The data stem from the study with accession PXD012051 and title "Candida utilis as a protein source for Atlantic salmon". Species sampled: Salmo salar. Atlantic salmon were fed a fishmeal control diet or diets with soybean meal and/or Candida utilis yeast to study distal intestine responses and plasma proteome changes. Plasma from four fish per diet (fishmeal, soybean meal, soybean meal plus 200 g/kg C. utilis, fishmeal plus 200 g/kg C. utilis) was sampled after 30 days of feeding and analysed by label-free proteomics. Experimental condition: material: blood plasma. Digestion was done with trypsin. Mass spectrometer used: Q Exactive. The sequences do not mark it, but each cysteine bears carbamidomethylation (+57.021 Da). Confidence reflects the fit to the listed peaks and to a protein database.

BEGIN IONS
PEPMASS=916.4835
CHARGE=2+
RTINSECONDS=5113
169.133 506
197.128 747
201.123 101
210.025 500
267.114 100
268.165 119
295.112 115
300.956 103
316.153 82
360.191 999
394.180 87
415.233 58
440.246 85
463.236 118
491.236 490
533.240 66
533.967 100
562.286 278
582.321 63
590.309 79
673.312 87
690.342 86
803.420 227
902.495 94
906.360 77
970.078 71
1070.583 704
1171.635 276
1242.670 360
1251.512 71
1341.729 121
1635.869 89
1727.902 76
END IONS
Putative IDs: {"PVYMVATPAVIQAGSEAK": 0.99}
Modified residues: none
Theoretical neutral mass: 1830.9550 Da
Bond coverage: 11 of 17
Source protein: Alpha-2-macroglobulin (LOC106580921, A0A1S3NRT6)
Organism: Salmo salar
Order not fixed by the main ion series: P1-V2, P8-A9, G14-K18
Marked peaks: a2 169.133, b2 197.128, y2-NH3 201.123, internal YM-CO 267.114, internal PAV 268.165, internal YM 295.112, b3 360.191, internal VYM 394.180, a4 463.236, b4 491.236, y6 562.286, b5 590.309, y7-NH3 673.312, y7 690.342, y8 803.420, y9 902.495, y11 1070.583, y12 1171.635, y13 1242.670, b13 1341.729, y16 1635.869